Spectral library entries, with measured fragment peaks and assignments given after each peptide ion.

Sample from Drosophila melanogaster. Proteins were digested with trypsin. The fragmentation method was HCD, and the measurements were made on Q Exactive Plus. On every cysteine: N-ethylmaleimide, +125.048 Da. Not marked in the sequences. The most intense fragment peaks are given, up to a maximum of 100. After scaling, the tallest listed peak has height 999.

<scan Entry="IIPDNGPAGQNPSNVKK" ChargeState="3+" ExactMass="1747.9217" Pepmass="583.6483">
<MZ>129.066 129.102 130.086 136.076 147.113 151.588 173.055 175.119 178.671 183.150 185.092 187.144 195.077 199.181 227.175 233.132 236.610 241.104 244.166 254.114 274.187 275.207 286.085 314.149 323.467 327.131 336.705 361.099 384.150 387.270 389.095 396.589 398.134 429.890 500.531 501.315 508.259 534.271 535.215 538.261 542.733 551.246 562.615 567.784 573.792 574.241 574.284 575.361 575.912 598.823 630.359 655.846 672.404 713.357 737.323 745.355 752.875 753.372 761.884 769.420 786.444 801.898 806.888 851.365 858.567 1140.631 1188.350 1640.518 1656.513 1669.102</MZ>
<y>51 284 76 63 147 42 47 270 36 44 65 39 42 561 158 137 41 38 86 47 155 62 117 45 45 46 110 50 48 57 94 43 43 44 44 98 389 50 64 50 57 119 226 69 129 89 106 60 53 77 69 151 233 120 92 250 79 142 999 58 92 95 74 73 44 54 48 49 64 50</y>
<ann>"int(AG)" "y1-H2O" "y1-NH3" "" "y1" "" "" "" "" "" "int(PS)" "" "" "a2" "b2" "" "" "" "" "" "" "y2" "" "" "" "int(PDN)" "y6 2+" "" "int(PDNG)" "" "" "" "" "" "" "" "y15 3+" "" "" "" "" "" "" "" "" "" "" "" "" "y12 2+" "" "y13 2+" "y6" "y14 2+" "" "" "y15-H2O 2+" "y15-NH3 2+" "y15 2+" "y7-NH3" "y7" "" "" "" "" "" "" "" "" ""</ann>
</scan>
Confidence in the match: very high